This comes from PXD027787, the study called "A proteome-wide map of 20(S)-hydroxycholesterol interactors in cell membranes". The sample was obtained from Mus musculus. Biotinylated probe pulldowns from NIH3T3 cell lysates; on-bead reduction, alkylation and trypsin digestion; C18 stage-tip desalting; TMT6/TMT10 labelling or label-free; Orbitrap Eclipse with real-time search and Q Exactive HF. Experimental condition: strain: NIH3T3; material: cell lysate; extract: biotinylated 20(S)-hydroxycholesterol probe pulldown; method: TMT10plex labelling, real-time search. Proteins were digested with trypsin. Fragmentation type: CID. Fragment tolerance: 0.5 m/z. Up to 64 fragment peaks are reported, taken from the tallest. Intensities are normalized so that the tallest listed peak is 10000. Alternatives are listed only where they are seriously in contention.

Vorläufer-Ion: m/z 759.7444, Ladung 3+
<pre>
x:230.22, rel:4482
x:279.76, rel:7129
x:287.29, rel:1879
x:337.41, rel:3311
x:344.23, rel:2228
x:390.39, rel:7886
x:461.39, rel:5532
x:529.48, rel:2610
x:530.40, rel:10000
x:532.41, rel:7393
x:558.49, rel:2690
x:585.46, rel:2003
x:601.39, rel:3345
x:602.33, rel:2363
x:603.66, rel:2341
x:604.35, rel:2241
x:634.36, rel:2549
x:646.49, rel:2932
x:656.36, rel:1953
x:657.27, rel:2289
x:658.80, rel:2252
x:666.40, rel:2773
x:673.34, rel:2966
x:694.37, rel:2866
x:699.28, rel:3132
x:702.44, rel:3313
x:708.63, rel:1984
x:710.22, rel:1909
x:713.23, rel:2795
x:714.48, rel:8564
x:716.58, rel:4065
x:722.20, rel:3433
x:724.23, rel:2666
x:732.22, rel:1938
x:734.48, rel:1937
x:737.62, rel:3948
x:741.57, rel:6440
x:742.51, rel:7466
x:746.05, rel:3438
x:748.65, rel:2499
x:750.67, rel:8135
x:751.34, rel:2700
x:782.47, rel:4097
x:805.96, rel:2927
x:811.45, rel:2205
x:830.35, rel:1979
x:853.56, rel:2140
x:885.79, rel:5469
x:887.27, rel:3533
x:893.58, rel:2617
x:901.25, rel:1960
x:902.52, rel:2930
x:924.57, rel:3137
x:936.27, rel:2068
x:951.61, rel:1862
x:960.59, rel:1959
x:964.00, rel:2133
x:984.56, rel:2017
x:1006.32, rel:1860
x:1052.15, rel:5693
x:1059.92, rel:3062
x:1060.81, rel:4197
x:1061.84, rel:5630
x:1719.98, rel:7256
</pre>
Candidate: [+229.1629]-QNLEPLFEQYIN[+0.9840]NLRR - 90%; or [+229.1629]-QNLEPLFEQYINN[+0.9840]LRR - 5%
Localization is not certain.
Molecular formula: C99[13C]4H162N27[15N]O30 | Theoretical neutral mass: 2276.2116 Da | Precursor mass error: -0.1 ppm | Matched intensity: 26% | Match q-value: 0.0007 | Order not fixed by the main ion series: N2-L3, E8-I11, N13-R15
Annotated peaks (best match): 558.49 [y4]; 279.76 [y4 2+]; 673.34 [y5]; 337.41 [y5 2+]; 603.66 [y9 2+]; 782.47 [y12 2+]; 960.59 [y15 2+]; 585.46 [b3]; 714.48 [b4]; 811.45 [b5]; 924.57 [b6]; 1719.98 [b12]; 1052.15 [b15 2+]; 951.61 [y15-H2O 2+]; 737.62 [b10-H2O 2+]